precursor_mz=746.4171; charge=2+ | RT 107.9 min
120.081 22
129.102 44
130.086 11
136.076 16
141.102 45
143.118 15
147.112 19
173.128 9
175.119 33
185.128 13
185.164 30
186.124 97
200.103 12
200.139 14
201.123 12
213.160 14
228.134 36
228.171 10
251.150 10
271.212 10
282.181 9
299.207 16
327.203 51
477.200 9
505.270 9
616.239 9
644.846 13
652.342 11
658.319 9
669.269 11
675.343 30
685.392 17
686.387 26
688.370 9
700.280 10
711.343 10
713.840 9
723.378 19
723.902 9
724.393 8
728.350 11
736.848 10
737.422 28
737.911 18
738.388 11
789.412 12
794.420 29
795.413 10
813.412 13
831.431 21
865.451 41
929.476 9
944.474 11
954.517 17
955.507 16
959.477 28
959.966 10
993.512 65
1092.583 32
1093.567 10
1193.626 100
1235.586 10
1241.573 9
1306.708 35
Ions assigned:
- y1, 175.119
- y5, 505.270
- y6, 652.342
- y7, 723.378
- y8, 794.420
- y9, 865.451
- y10, 993.512
- y11, 1092.583
- y12, 1193.626
- y13, 1306.708
- b2, 299.207
- b2-NH3, 282.181
- a2, 271.212
- p-NH3²⁺, 737.911
- F immonium, 120.081
Candidates:
1. K(cam)LTVQAAAFTASAR	0.60
2. (cam)-KLTVQAAAFTASAR	0.25
Localization is not certain.
Observed mass: 1490.820 Da

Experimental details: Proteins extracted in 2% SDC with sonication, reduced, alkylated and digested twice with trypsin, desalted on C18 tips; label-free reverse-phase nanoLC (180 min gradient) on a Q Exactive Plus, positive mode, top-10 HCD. Conditions of this sample: organism: Synechococcus; treatment: cyanophage infection. Proteins were subjected to digestion with trypsin. Peptide fragmentation: HCD.